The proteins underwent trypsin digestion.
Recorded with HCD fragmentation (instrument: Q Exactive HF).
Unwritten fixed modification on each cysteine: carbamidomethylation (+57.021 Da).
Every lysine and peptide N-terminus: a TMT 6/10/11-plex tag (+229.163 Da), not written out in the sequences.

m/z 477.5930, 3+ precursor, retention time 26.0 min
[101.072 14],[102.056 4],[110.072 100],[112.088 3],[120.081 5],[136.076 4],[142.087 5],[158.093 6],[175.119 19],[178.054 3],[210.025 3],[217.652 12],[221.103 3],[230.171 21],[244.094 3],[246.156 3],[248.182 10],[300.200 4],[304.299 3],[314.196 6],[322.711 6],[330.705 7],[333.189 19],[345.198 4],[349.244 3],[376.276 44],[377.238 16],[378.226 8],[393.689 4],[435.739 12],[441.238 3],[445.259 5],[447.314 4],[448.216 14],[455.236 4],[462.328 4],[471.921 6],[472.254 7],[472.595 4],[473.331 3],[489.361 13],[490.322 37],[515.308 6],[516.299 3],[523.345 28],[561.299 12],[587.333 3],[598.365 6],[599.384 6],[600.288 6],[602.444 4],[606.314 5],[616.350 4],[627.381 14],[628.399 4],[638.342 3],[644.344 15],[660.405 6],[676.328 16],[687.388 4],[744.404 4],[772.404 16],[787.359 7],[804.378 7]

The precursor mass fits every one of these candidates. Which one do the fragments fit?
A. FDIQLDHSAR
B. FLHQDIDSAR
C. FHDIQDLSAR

Option B.

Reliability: firm, 99%
Interpreted peaks: 110.072 immonium H, 490.322 b(2), 230.171 cleaved tag, 175.119 y(1), 333.189 y(3), 377.238 b(1), 676.328 y(6), 627.381 b(3), 101.072 immonium Q, 448.216 y(4), 435.739 b(5)++, 561.299 y(5), 378.226 b(4)++, 804.378 y(7), 472.254 p-NH3+++ 13C, 787.359 y(7)-NH3, 471.921 p-NH3+++, 599.384 a(3), 314.196 b(3)++, 158.093 y(1)-NH3, 120.081 immonium F, 393.689 y(7)-H2O++, 462.328 a(2), 244.094 internal-QD, 349.244 a(1), 246.156 y(2), 112.088 immonium R-NH3